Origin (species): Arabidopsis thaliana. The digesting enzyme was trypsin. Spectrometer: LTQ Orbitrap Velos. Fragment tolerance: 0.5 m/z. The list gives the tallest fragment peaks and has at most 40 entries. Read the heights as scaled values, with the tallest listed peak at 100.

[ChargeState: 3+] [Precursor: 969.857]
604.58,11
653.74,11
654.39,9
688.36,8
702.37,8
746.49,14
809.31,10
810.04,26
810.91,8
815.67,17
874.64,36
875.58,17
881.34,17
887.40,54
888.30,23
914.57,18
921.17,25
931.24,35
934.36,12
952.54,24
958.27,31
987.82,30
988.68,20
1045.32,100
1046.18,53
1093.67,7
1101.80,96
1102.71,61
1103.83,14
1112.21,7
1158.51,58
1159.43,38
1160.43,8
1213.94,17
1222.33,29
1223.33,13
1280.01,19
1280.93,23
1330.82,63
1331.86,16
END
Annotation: 702.37 [y6], 914.57 [y8], 604.58 [y10++], 874.64 [y15++], 931.24 [y16++], 987.82 [y17++], 1045.32 [y18++], 1101.80 [y19++], 1158.51 [y20++], 1222.33 [y21++], 1280.01 [y22++], 887.40 [y23+++], 921.17 [y24+++], 934.36 [b8], 688.36 [b6-H2O]
Match: FTTDQLLDLLQEAIVRHPDVLESVR
Estimated probability: 0.99
Formula: C129H211N35O41
Matched intensity: 50%
Bonds covered: 13 of 24
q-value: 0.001
Taxon: Arabidopsis thaliana
Precursor neutral mass: 2906.549 Da
Order not fixed by the main ion series: Q11-V15, R16-H17, P18-D19, V20-R25